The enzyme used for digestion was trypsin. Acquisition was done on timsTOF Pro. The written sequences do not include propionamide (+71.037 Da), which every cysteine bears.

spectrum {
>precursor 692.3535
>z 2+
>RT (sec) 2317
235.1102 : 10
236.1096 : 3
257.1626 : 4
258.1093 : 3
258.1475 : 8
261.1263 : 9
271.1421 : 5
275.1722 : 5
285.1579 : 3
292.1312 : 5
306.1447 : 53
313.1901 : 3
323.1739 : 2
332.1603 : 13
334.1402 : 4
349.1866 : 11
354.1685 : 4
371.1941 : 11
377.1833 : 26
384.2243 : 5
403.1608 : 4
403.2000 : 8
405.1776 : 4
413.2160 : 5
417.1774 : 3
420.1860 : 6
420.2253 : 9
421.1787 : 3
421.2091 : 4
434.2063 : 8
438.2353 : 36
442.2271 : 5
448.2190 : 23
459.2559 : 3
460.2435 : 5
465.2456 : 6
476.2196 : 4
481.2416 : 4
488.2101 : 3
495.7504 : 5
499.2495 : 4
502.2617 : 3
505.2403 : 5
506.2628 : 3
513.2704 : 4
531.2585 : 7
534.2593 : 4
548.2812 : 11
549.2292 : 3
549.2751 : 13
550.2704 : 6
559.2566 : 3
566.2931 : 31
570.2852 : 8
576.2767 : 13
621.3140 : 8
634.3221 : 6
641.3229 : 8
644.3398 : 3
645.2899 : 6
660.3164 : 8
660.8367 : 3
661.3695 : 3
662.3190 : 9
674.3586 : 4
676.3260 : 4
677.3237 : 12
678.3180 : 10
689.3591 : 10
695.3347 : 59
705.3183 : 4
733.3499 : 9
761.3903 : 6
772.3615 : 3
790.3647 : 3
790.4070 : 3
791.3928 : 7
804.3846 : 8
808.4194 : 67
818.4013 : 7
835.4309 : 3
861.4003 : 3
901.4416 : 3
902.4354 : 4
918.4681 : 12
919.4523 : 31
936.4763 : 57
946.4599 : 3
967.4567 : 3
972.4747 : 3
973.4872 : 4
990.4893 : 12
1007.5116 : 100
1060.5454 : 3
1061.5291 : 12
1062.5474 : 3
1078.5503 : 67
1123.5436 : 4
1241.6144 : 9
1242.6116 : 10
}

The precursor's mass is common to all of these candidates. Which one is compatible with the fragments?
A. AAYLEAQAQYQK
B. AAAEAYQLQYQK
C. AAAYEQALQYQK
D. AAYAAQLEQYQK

The answer is D.

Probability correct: 99%
Matched peaks:
1007.5116	y8
808.4194	y6
1078.5503	y9
695.3347	y5
936.4763	y7
306.1447	b3
438.2353	y3
919.4523	y7-NH3
566.2931	y4
377.1833	b4
448.2190	b5
576.2767	b6
677.3237	y5-H2O
918.4681	y7-H2O
990.4893	y8-NH3
1061.5291	y9-NH3
548.2812	y4-H2O
349.1866	a4
371.1941	internal-QLE
1242.6116	y10 iso1
689.3591	b7
1241.6144	y10
420.2253	y3-H2O
621.3140	y10++
258.1475	y2-NH3
434.2063	internal-YAAQ
818.4013	b8
791.3928	y6-NH3
420.1860	internal-QYQ
442.2271	internal-AQLE
275.1722	y2
384.2243	internal-AAQL
271.1421	internal-AAQ
292.1312	internal-QY
495.7504	y8-NH3++
257.1626	y2-H2O
499.2495	internal-QLEQ
421.2091	y3-NH3
549.2292	internal-EQYQ
258.1093	internal-EQ
946.4599	b9
661.3695	a7
1060.5454	y9-H2O
790.4070	y6-H2O